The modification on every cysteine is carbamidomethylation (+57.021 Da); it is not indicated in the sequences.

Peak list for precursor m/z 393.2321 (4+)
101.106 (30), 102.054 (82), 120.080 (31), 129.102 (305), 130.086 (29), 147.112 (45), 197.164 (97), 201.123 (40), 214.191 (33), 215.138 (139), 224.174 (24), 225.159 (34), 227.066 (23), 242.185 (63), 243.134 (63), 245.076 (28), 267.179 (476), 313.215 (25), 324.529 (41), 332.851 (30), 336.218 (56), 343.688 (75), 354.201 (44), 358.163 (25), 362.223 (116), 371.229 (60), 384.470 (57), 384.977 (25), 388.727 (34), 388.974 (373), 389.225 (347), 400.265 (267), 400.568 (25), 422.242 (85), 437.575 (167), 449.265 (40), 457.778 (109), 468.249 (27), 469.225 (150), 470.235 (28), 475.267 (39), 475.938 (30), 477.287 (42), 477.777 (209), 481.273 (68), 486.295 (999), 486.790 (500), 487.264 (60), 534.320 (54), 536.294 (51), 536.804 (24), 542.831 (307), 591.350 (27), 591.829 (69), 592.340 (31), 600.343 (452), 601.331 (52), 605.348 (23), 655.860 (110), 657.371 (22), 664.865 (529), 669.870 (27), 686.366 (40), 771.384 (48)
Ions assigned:
101.11 → a1
102.05 → imm(E)
129.10 → y1-H2O
130.09 → y1-NH3
147.11 → y1
214.19 → a2
215.14 → int. LE-CO
224.17 → b2-H2O
225.16 → b2-NH3
227.07 → int. ED-H2O
242.19 → b2
243.13 → int. LE
245.08 → int. ED
267.18 → y6+++
324.53 → y8+++
354.20 → b3-NH3
362.22 → y9+++
371.23 → b3
388.73 → precursor-H2O++++
388.97 → precursor-NH3++++
389.23 → precursor-NH3++++ isotope
400.27 → y6++
400.57 → y10+++
449.27 → y7-NH3++
457.78 → y7++
469.23 → b4-NH3
475.27 → b12+++
477.29 → y8-H2O++
477.78 → y8-NH3++
481.27 → y12+++
534.32 → y9-NH3++
542.83 → y9++
591.83 → y10-NH3++
600.34 → y10++
655.86 → y11-H2O++
664.87 → y11++
771.38 → b7
Peptide call: KLEDLGDLRRQVK, 99%
Formula: C67H120N22O21; Error: -0.3 ppm; Cleavages seen: 8 of 12; Protein: Protein Hook homolog 3 (HOOK3, Q86VS8); Species: Homo sapiens; Order taken from the database: L8-V12

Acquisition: Sample origin: Homo sapiens. Digestion of the proteins employed trypsin. Fragment ions were generated by HCD.